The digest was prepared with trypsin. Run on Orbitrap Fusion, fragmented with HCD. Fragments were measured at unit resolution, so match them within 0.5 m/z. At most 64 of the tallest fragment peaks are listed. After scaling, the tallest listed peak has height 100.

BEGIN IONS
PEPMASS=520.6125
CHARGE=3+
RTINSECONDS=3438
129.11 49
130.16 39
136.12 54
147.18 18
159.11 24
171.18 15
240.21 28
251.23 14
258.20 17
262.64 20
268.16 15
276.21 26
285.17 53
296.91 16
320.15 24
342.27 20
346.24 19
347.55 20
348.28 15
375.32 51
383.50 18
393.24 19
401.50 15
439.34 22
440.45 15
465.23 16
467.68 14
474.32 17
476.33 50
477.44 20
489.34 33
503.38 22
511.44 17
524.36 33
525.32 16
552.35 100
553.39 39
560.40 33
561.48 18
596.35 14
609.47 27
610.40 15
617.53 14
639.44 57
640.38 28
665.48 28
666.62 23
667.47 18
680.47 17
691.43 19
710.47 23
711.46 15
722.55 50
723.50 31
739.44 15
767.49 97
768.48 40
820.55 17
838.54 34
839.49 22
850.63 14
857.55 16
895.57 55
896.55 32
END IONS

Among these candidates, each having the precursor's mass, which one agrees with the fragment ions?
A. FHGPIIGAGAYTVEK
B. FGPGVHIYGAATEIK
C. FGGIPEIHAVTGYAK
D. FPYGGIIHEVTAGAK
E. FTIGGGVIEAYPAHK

Answer: A, FHGPIIGAGAYTVEK. The counts of b and y ions that match are 20 for A, 4 for B, 5 for C, 3 for D and 3 for E.

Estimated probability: 0.99
Identified fragments:
m/z 147.18: y(1)
m/z 276.21: y(2)
m/z 375.32: y(3)
m/z 476.33: y(4)
m/z 639.44: y(5)
m/z 710.47: y(6)
m/z 767.49: y(7)
m/z 838.54: y(8)
m/z 895.57: y(9)
m/z 285.17: b(2)
m/z 342.27: b(3)
m/z 439.34: b(4)
m/z 552.35: b(5)
m/z 665.48: b(6)
m/z 722.55: b(7)
m/z 850.63: b(9)
m/z 129.11: y(1)-H2O
m/z 258.20: y(2)-H2O
m/z 136.12: imm Y
m/z 477.44: y(4) M+1
m/z 553.39: b(5) M+1
m/z 640.38: y(5) M+1
m/z 768.48: y(7) M+1
m/z 839.49: y(8) M+1
m/z 896.55: y(9) M+1